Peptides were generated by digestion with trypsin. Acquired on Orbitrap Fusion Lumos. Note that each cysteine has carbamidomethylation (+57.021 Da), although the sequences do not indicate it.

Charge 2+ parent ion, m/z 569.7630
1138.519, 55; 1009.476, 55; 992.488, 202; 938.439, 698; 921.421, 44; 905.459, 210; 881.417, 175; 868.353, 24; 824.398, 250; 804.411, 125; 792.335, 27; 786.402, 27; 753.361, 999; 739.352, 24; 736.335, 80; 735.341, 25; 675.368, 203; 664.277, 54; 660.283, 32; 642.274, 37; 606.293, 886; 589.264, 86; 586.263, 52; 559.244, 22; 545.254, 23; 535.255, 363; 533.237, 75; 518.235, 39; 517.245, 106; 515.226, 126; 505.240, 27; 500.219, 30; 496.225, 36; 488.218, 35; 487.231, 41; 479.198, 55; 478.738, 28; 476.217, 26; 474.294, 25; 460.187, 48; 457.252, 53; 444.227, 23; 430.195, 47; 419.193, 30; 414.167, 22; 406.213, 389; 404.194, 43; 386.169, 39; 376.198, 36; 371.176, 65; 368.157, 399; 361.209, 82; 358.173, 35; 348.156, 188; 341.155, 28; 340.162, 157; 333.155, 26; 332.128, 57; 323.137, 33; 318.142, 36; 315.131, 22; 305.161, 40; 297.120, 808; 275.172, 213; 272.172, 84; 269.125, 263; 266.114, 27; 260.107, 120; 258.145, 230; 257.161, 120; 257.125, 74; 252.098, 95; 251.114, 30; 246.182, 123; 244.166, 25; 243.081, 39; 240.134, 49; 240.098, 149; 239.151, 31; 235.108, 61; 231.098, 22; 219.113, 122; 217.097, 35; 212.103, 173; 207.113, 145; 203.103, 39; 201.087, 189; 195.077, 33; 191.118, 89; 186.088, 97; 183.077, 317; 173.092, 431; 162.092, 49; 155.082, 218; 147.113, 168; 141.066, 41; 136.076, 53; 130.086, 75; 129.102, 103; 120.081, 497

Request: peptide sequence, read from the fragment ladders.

With a charge of 2+, the precursor at m/z 569.7630 amounts to 1137.511 Da as a neutral molecule.

Start at 19.018 (water plus a proton) and follow the y series from the C-terminus:
y1 147.113: +128.095 = K
y2 275.172: +128.059 = Q
y3 406.213: +131.041 = M
y4 535.255: +129.042 = E
y5 606.293: +71.038 = A
y6 753.361: +147.068 = F
y7 824.398: +71.037 = A
y8 881.417: +57.019 = G
y9 938.439: +57.022 = G
y10 1009.476: +71.037 = A
Subtracting the last y ion from MH+: 129.04 = E

b-ion series, N-terminus onward, starting at 1.007 (a proton):
b2 201.087: +200.080 = a gap (could be A + E, in either order)
b ion 315.131: +114.044 = tentatively N, or G + G
b ion 386.169: +71.038 = A
b ion 533.237: +147.068 = F

The peptide EAGGAFAEMQK is the match, with a theoretical mass of 1137.512 Da.

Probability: 0.99
Assigned peaks: 120.081 = immonium F; 129.102 = y1-H2O; 130.086 = y1-NH3; 147.113 = y1; 173.092 = a2; 183.077 = b2-H2O; 186.088 = int AGG; 191.118 = int AF-CO; 201.087 = b2; 219.113 = int AF; 240.098 = b3-H2O; 257.125 = int AGGA; 257.161 = y2-H2O; 258.145 = y2-NH3; 260.107 = int MQ; 275.172 = y2; 297.120 = b4-H2O; 315.131 = b4; 332.128 = int AEM; 333.155 = int GGAF; 348.156 = int FAE; 358.173 = a5; 368.157 = b5-H2O; 386.169 = b5; 406.213 = y3; 419.193 = int AFAE; 460.187 = int AEMQ; 479.198 = int FAEM; 505.240 = y10 2+; 515.226 = b6-H2O; 517.245 = y4-H2O; 533.237 = b6; 535.255 = y4; 586.263 = b7-H2O; 589.264 = y5-NH3; 606.293 = y5; 736.335 = y6-NH3; 753.361 = y6; 824.398 = y7; 881.417 = y8; 921.421 = y9-NH3; 938.439 = y9; 1009.476 = y10; 1138.519 = parent
Likely also present: FSTESNIDVK/2 at m/z 570.28, with 235.108 = b2; 246.182 = y2; 361.209 = y3; 474.294 = y4; 675.368 = y6; 804.411 = y7; 905.459 = y8; 992.488 = y9